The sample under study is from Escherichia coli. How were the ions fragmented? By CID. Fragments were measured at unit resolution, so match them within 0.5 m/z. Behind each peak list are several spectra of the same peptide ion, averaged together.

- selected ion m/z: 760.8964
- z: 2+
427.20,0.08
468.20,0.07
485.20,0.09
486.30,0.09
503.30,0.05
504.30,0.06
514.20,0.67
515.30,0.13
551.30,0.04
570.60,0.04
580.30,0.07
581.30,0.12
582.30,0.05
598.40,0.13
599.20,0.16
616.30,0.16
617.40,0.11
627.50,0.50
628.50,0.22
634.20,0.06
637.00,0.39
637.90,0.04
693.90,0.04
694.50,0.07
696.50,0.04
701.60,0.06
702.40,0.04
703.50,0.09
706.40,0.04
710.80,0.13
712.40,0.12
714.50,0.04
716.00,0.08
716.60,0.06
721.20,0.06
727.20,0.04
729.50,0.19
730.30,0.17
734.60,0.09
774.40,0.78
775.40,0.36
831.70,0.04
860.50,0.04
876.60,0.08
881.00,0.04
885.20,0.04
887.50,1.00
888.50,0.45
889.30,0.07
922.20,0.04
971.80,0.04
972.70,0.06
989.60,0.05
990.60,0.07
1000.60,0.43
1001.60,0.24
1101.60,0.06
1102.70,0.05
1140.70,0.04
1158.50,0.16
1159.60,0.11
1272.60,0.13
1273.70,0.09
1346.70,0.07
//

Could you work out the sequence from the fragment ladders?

Neutral mass 1519.778 Da (precursor m/z 760.8964, 2+).

We read the y series from the C-terminus, starting from water plus a proton (19.018):
y ion 427.20: +408.18 = a gap of unknown composition
y ion 514.20: +87.00 = S
y ion 627.50: +113.30 = L/I
y ion 774.40: +146.90 = F
y ion 887.50: +113.10 = L/I
y ion 1000.60: +113.10 = L/I
y ion 1101.60: +101.00 = T
y ion 1158.50: +56.90 = G
y ion 1272.60: +114.10 = N
Taking the last y ion from MH+ leaves 248.19 = a gap consistent with F + T, or M(+15.99) + T

Reading the b ions from the N-terminus, with a proton (1.007) as the start:
b ion 634.20: +633.19 = a gap of unknown composition
b ion 1346.70: +712.50 = a gap of unknown composition
Remainder from the last b ion to MH+ minus water: 156.07 = R

b 1346.70 plus y 427.20 differs from the neutral mass plus two protons by 252.11 = a gap consistent with D + H

These steps get as far as <gap 248.19>NGTLLFLS<gap 252.11>R, leaving the gaps open. L stands for leucine or isoleucine, which have the same mass.

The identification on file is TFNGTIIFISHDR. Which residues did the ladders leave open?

248.19: TF, 248.116 by calculation
252.11: HD, 252.086 by calculation
The peptide's calculated mass is 1519.778 Da.

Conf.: 99%
Peaks accounted for:
  887.50 y7
  774.40 y6
  514.20 y4
  627.50 y5
  888.50 y7 13C
  1000.60 y8
  637.00 y11 2+
  775.40 y6 13C
  1001.60 y8 13C
  628.50 y5 13C
  729.50 b7-H2O
  616.30 b6-H2O
  1158.50 y10
  515.30 y4 13C
  1272.60 y11
  1159.60 y10 13C
  1273.70 y11 13C
  427.20 y3
  990.60 b9-NH3
  1346.70 b12
  1101.60 y9
  634.20 b6
  504.30 b5-NH3
  989.60 b9-H2O
  1102.70 y9 13C
  503.30 b5-H2O
  1140.70 y10-H2O
  551.30 y9 2+